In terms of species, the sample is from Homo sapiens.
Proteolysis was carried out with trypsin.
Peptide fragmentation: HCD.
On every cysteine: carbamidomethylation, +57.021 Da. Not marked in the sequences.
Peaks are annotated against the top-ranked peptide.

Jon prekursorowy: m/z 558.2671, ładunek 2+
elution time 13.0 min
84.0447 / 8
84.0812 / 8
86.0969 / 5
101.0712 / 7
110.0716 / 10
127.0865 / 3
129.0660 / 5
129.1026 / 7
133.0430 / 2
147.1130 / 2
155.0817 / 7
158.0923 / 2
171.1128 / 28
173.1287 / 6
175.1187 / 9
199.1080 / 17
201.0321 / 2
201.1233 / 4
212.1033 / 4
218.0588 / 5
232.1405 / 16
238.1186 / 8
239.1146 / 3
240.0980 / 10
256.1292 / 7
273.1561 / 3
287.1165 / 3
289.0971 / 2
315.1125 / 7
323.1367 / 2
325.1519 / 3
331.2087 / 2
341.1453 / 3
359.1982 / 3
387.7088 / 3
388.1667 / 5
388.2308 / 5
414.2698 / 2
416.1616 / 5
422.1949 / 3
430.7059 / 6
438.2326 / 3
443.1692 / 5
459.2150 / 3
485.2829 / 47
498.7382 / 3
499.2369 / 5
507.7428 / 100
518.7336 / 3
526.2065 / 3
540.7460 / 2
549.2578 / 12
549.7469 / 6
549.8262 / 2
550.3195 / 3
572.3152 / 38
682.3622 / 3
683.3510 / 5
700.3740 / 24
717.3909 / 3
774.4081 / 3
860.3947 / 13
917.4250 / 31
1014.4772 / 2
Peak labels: 175.12 is y1 +R; 232.14 is y2 +G; 331.21 is y3 +V; 388.23 is y4 +G; 485.28 is y5 +P; 572.32 is y6 +S; 700.37 is y7 +Q; 430.71 is y8++ +C; 917.43 is y9 +G; 459.22 is y9++; 1014.48 is y10 +P; 507.74 is y10++; 199.11 is b2 +TP; 256.13 is b3 +G; 416.16 is b4 +C; 158.09 is y1-NH3; 682.36 is y7-H2O; 683.35 is y7-NH3; 422.19 is y8-NH3++; 498.74 is y10-H2O++; 238.12 is b3-H2O; 526.21 is b5-H2O; 171.11 is a2; 388.17 is a4; 549.26 is parent-H2O++; 127.09 is int. PG-CO; 155.08 is int. PG; 218.06 is int. GC; 289.10 is int. CQ; 315.11 is int. PGC; 443.17 is int. PGCQ; 84.04 is imm Q-NH3; 101.07 is imm Q; 133.04 is imm C(cam)
Likeliest peptide: TPGCQSPGVGR
Assignment confidence: confident, 99%
Runners-up: none
Mods: only the fixed ones
Formula: C44H74N16O16S
Mass error: +0.6 ppm
Matched intensity: 77%
Backbone bonds with an ion: 10 of 10
Residues whose order the peaks leave open: none